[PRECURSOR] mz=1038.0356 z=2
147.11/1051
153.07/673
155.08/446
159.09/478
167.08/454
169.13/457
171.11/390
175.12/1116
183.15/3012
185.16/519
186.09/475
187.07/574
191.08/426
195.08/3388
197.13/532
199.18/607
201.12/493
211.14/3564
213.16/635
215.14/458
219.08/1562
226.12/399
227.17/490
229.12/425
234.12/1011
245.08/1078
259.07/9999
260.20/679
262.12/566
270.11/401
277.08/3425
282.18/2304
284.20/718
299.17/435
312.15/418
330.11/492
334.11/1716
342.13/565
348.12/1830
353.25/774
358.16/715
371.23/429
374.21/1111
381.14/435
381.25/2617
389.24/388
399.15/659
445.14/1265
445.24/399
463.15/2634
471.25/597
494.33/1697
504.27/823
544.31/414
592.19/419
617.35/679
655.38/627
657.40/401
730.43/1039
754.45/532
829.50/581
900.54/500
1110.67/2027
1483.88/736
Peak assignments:
| m/z | ion |
|---|---|
| 147.11 | y1 +K |
| 260.20 | y2 +L |
| 389.24 | y3 +E |
| 504.27 | y4 +D |
| 617.35 | y5 +I |
| 730.43 | y6 +L |
| 829.50 | y7 +V |
| 900.54 | y8 +A |
| 1110.67 | y10 +PI |
| 1483.88 | y13 +PLY |
| 277.08 | b2 +(ac)-SM(ox) |
| 348.12 | b3 +A |
| 463.15 | b4 +D |
| 592.19 | b5 +E |
| 371.23 | y3-H2O |
| 259.07 | b2-H2O |
| 330.11 | b3-H2O |
| 399.15 | b4-CH4SO |
| 445.14 | b4-H2O |
| 171.11 | internal AV |
| 183.15 | internal PL-CO |
| 185.16 | internal VL-CO |
| 187.07 | internal AD |
| 191.08 | internal M(ox)A-CO |
| 199.18 | internal LI-CO |
| 201.12 | internal ID-CO |
| 211.14 | internal PL |
| 213.16 | internal VL |
| 219.08 | internal M(ox)A |
| 227.17 | internal LI |
| 229.12 | internal ID |
| 245.08 | internal DE |
| 282.18 | internal PIA |
| 284.20 | internal IAV |
| 334.11 | internal M(ox)AD |
| 342.13 | internal DEP |
| 358.16 | internal IDE |
| 374.21 | internal PLY |
| 381.25 | internal PIAV |
| 445.24 | internal YPIA |
| 494.33 | internal PIAVL |
| 655.38 | internal PLYPIA |
Possible peptides:
1. (ac)-SM(ox)ADEPLYPIAVLIDELK | 0.99
PTMs: acetylation on the N-terminus and oxidation on M2
Theoretical neutral mass: 2074.0544 Da
Bond coverage: 13 of 17
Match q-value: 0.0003
Order not shown by the fragments: S1-M2, P6-Y8, P9-I10

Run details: Digestion protease: trypsin. Fragmentation method: HCD.